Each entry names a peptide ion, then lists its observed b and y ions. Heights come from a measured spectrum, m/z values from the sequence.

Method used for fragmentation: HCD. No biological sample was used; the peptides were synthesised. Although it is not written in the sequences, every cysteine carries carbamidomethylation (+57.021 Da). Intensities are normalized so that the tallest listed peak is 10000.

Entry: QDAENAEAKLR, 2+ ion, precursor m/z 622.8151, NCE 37
175.1190 → 7300 <y1>
244.0928 → 3899 <b2>
288.2030 → 2400 <y2>
315.1299 → 2700 <b3>
344.2110 → 500 <y6++>
401.2325 → 700 <y7++>
416.2980 → 2000 <y3>
444.1725 → 600 <b4>
465.7538 → 600 <y8++>
487.3351 → 6602 <y4>
501.2724 → 600 <y9++>
616.3777 → 5801 <y5>
687.4148 → 7002 <y6>
801.4577 → 10000 <y7>
930.5003 → 4600 <y8>
1001.5374 → 6699 <y9>
1116.5643 → 2500 <y10>

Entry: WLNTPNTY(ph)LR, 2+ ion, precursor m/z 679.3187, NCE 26
175.1190 → 400 <y1>
288.2030 → 200 <y2>
300.1707 → 3401 <b2>
414.2136 → 1700 <b3>
422.1917 → 1400 <y6++>
472.7155 → 400 <y7++>
515.2612 → 1500 <b4>
529.7369 → 600 <y8++>
531.2327 → 300 <y3>
586.2790 → 400 <y9++>
632.2803 → 400 <y4>
746.3233 → 500 <y5>
843.3760 → 10000 <y6>
944.4237 → 2800 <y7>
1058.4667 → 7002 <y8>
1171.5507 → 800 <y9>
1183.5183 → 100 <b9>

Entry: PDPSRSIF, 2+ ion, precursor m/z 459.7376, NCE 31
166.0863 → 600 <y1>
213.0870 → 2200 <b2>
320.6561 → 100 <b6++>
353.6978 → 1000 <y6++>
522.3035 → 100 <y4>
609.3355 → 700 <y5>
640.3049 → 100 <b6>
706.3882 → 10000 <y6>
753.3890 → 100 <b7>
821.4152 → 1500 <y7>

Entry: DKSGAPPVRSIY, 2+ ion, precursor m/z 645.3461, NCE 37
182.0812 → 1000 <y1>
244.1292 → 2400 <b2>
331.1612 → 800 <b3>
367.7134 → 200 <y6++>
388.1827 → 300 <b4>
416.2398 → 700 <y7++>
459.2198 → 800 <b5>
498.2671 → 100 <b10++>
538.2984 → 400 <y4>
587.8326 → 200 <y11++>
637.3668 → 200 <y5>
734.4196 → 1600 <y6>
752.3937 → 200 <b8>
831.4723 → 10000 <y7>
902.5094 → 900 <y8>
908.4948 → 200 <b9>
959.5309 → 2700 <y9>
1046.5629 → 4800 <y10>

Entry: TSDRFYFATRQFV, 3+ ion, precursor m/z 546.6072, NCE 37
118.0863 → 1801 <y1>
189.0870 → 1000 <b2>
265.1547 → 900 <y2>
304.1139 → 100 <b3>
385.6770 → 300 <b6++>
393.2133 → 200 <y3>
460.2150 → 2700 <b4>
494.7298 → 200 <b8++>
516.2691 → 200 <y8++>
549.3143 → 1300 <y4>
607.2834 → 3201 <b5>
623.3042 → 3301 <b10++>
650.3621 → 7100 <y5>
667.8538 → 2100 <y10++>
687.3335 → 2400 <b11++>
721.3992 → 10000 <y6>
725.3673 → 3101 <y11++>
760.8677 → 900 <b12++>
768.8834 → 4700 <y12++>
770.3468 → 5498 <b6>
868.4676 → 4099 <y7>
917.4152 → 1500 <b7>
988.4523 → 400 <b8>
1031.5309 → 500 <y8>
1178.5994 → 400 <y9>

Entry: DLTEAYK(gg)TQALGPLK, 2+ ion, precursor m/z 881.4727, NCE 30
147.1128 → 1100 <y1>
229.1183 → 3401 <b2>
260.1969 → 200 <y2>
330.1660 → 2500 <b3>
357.2496 → 2300 <y3>
414.2711 → 7002 <y4>
459.2086 → 1500 <b4>
527.3552 → 2700 <y5>
530.2457 → 3101 <b5>
535.3218 → 1000 <y9++>
598.3923 → 3000 <y6>
616.8535 → 2300 <y10++>
652.3721 → 2000 <y11++>
693.3090 → 900 <b6>
716.8934 → 1300 <y12++>
726.4509 → 2400 <y7>
767.4172 → 2600 <y13++>
827.4985 → 10000 <y8>
935.4469 → 1000 <b7>
1036.4945 → 300 <b8>
1069.6365 → 7798 <y9>
1232.6997 → 7402 <y10>
1235.5902 → 300 <b10>
1303.7368 → 5098 <y11>
1348.6743 → 300 <b11>
1405.6958 → 200 <b12>
1432.7794 → 2000 <y12>
1533.8271 → 700 <y13>

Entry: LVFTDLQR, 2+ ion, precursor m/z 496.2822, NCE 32
175.1190 → 800 <y1>
213.1598 → 2300 <b2>
303.1775 → 200 <y2>
360.2282 → 100 <b3>
390.2060 → 300 <y6++>
416.2616 → 1400 <y3>
531.2885 → 1400 <y4>
632.3362 → 2700 <y5>
779.4046 → 10000 <y6>
878.4730 → 900 <y7>

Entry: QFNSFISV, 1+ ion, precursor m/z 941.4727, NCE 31
205.1183 → 1282 <y2>
276.1343 → 10000 <b2>
318.2024 → 513 <y3>
390.1772 → 6152 <b3>
477.2092 → 5898 <b4>
624.2776 → 3589 <b5>
737.3617 → 1282 <b6>
824.3937 → 769 <b7>